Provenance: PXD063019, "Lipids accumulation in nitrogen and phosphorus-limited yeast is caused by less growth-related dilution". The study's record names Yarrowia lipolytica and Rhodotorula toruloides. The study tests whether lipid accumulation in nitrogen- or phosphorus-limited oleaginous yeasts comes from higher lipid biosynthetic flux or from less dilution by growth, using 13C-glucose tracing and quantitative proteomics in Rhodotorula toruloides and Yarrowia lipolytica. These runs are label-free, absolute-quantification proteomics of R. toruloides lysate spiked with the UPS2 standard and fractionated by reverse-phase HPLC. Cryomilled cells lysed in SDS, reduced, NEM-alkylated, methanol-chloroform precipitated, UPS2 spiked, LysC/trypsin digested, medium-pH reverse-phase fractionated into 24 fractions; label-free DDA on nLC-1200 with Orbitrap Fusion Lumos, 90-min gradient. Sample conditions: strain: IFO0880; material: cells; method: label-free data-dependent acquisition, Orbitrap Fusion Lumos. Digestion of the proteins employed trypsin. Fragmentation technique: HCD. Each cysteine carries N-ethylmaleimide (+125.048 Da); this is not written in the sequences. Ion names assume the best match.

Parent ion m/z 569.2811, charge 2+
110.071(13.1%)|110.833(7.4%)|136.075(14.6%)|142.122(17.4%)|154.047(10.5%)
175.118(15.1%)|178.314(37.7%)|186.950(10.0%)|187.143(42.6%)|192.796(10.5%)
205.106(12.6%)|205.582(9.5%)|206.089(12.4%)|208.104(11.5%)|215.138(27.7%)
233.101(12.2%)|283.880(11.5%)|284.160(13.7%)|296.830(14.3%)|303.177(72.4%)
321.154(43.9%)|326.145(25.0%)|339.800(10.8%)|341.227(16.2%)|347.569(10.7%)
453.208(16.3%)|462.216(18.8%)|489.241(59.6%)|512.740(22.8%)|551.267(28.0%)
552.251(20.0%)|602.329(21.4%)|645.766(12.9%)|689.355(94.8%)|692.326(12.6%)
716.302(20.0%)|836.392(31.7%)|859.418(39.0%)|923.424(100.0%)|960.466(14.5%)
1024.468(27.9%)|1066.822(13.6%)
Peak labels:
- 175.12: y1+ +R
- 303.18: y2+ +Q
- 489.24: y4+ +AD
- 602.33: y5+ +I
- 689.36: y6+ +S
- 836.39: y7+ +M[Oxidation]
- 923.42: y8+ +S
- 462.22: y8++
- 1024.47: y9+ +T
- 512.74: y9++
- 215.14: b2+ +IT
- 453.21: y8-H2O++
- 960.47: y9-CH4SO+
- 284.16: b3-H2O+
- 187.14: a2+
Putative peptide: ITSM[Oxidation]SIADQR, probability 0.99
Modified residues: oxidation on M4
Theoretical neutral mass: 1136.5496 Da
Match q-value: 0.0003